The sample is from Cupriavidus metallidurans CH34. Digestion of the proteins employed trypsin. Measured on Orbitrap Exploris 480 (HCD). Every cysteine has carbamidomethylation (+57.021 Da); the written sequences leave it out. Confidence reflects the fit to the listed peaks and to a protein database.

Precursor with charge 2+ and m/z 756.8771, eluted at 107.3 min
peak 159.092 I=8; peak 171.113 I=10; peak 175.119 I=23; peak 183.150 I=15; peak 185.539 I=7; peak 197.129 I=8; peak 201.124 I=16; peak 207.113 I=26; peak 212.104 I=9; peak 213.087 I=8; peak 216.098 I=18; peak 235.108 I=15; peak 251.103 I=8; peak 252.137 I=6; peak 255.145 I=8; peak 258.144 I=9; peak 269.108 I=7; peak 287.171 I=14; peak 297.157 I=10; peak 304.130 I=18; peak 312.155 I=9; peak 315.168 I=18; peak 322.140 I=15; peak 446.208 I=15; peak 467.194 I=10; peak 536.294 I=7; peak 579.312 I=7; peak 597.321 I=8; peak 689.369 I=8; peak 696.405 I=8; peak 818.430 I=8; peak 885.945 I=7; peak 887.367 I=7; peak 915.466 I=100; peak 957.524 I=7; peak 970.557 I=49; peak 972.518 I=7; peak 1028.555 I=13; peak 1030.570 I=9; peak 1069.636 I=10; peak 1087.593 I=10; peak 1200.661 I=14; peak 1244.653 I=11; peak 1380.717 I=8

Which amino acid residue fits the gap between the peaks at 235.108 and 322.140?
The peaks are 87.032 apart, matching serine (S) with residue mass 87.032.

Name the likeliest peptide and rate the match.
{"SFSYLPEGVGGFPR": "99%"}

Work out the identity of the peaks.
915.47 -> y9, 207.11 -> a2, 175.12 -> y1, 304.13 -> b3-H2O, 322.14 -> b3, 235.11 -> b2, 1028.56 -> y10, 467.19 -> b4-H2O, 689.37 -> y7, 251.10 -> internal SY, 255.15 -> y2-NH3

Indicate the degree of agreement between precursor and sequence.
The calculated m/z equals 756.8777; accordingly, the error equals -0.8 ppm.

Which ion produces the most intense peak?
mz=915.466; ion=y9; description=the last 9 residues (PEGVGGFPR), charge 1+

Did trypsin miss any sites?
None were missed.